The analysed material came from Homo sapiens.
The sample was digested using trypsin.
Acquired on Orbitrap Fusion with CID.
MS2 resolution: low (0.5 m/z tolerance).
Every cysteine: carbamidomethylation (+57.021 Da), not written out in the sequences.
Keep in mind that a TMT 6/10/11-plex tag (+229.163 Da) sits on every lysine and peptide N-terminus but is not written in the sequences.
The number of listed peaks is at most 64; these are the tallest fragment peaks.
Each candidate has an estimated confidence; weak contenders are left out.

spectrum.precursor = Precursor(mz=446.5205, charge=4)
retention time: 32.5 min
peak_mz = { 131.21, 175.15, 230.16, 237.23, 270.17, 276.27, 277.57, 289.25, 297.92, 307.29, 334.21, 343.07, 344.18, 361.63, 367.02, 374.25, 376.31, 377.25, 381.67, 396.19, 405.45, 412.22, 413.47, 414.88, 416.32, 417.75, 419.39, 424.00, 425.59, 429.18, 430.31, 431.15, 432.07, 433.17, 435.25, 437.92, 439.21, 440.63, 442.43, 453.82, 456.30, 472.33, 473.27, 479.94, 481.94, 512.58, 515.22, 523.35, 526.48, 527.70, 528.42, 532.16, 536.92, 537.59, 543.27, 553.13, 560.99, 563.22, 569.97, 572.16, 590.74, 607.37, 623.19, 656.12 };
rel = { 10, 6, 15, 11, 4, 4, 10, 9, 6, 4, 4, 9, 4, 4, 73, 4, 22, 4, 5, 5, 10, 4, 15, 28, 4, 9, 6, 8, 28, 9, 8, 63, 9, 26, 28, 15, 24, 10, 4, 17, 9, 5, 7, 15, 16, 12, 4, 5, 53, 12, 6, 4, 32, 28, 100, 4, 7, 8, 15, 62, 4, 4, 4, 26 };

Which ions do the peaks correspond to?
y1 +R at 175.15 | y4^2 +SIK at 367.02 | y5^2 +E at 431.15 | y6^2 +P at 479.94 | y7^2 +S at 523.35 | y8^2 +P at 572.16 | y9^2 +A at 607.37 | y10^2 +P at 656.12 | y10^3 at 437.92 | b2 +SR at 473.27 | b2^2 at 237.23 | b6^2 at 413.47 | b8^2 +PE at 526.48 | b9^2 +S at 569.97 | b2-NH3 at 456.30 | a1 at 289.25

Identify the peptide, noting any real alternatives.
SRPAPSPESIKR (0.99)

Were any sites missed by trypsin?
Yes; the enzyme missed 1, after K11.

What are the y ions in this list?
y1, y4, y5, y6, y7, y8, y9 and y10.

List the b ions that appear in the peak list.
b2, b6, b8 and b9.

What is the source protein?
ATP-dependent RNA helicase DDX54 (DDX54, Q8TDD1), residues 522 to 533.